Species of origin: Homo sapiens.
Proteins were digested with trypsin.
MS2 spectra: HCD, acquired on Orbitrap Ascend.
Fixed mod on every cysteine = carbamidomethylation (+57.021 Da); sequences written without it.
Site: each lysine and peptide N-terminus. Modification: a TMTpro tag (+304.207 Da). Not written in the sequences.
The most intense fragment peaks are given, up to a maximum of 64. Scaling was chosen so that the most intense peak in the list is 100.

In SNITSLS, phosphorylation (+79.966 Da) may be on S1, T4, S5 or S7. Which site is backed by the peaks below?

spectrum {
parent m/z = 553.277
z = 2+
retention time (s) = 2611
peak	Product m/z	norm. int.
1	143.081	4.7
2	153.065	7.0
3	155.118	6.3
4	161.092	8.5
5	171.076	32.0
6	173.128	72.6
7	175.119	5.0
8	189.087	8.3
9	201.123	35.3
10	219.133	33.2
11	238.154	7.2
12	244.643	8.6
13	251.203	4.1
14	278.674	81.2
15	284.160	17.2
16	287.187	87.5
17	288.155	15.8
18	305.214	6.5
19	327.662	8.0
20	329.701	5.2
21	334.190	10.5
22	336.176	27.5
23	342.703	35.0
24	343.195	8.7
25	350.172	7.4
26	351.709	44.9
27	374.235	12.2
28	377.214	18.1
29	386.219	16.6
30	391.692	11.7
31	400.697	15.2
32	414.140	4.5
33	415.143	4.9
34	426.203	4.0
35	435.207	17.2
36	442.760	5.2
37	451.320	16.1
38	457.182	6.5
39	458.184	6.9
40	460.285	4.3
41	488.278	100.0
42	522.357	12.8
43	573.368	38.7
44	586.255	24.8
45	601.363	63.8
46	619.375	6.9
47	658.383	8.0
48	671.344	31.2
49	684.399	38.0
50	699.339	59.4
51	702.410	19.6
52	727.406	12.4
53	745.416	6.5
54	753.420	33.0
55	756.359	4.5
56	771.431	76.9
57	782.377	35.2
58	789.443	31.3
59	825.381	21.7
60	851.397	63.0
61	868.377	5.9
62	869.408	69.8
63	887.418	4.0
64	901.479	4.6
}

The assignment to S1 agrees with b2 at 586.255 and b3 at 699.339, while the assignment to T4 does not. A modification at S1 accounts for b2 at 586.255 and b3 at 699.339, whereas one at S5 does not. Evidence: y2 at 219.133, b2 at 586.255 and b3 at 699.339. Fits S1. Does not fit S7. S[Phospho]NITSLS, modified at S1.

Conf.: high, 99%
Peaks accounted for: 219.133 is y2; 586.255 is b2; 699.339 is b3; 887.418 is b5; 201.123 is y2-18; 288.155 is y3-18; 488.278 is b2-98; 601.363 is b3-98; 702.410 is b4-98; 782.377 is b4-18; 789.443 is b5-98; 869.408 is b5-18; 671.344 is a3; 305.214 is intact tag